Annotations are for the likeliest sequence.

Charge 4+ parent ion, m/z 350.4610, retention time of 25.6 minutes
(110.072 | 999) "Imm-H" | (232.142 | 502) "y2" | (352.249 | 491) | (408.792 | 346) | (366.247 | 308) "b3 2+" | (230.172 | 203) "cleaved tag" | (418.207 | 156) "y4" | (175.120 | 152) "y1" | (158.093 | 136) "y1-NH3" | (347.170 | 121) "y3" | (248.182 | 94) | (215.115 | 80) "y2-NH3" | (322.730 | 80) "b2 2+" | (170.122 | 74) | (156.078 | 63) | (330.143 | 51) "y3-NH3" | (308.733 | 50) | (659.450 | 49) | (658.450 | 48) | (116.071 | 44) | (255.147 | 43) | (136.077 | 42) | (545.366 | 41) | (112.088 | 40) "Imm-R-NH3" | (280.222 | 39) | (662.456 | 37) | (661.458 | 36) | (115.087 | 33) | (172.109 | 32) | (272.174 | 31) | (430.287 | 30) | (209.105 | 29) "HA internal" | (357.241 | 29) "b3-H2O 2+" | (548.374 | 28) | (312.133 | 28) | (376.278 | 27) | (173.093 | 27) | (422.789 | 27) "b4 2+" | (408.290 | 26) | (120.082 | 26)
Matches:
1) (+229.16)-K(+229.16)GSLHAN(+0.98)GR (confidence 99%)
Modified residues: a TMT 6/10/11-plex tag on the N-terminus, a TMT 6/10/11-plex tag on K1 and deamidation on N7
Chemical formula: C54[13C]8H105N17[15N]2O17
Calculated mass: 1397.8145 Da
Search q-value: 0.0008
Measured neutral mass: 1397.815 Da
Order not fixed by the main ion series: K1-G2

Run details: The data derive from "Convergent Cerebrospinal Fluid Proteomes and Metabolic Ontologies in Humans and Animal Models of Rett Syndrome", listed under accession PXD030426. Organisms in this study: Homo sapiens and Rattus norvegicus. Digested with trypsin. Measured on Orbitrap Fusion Lumos (HCD).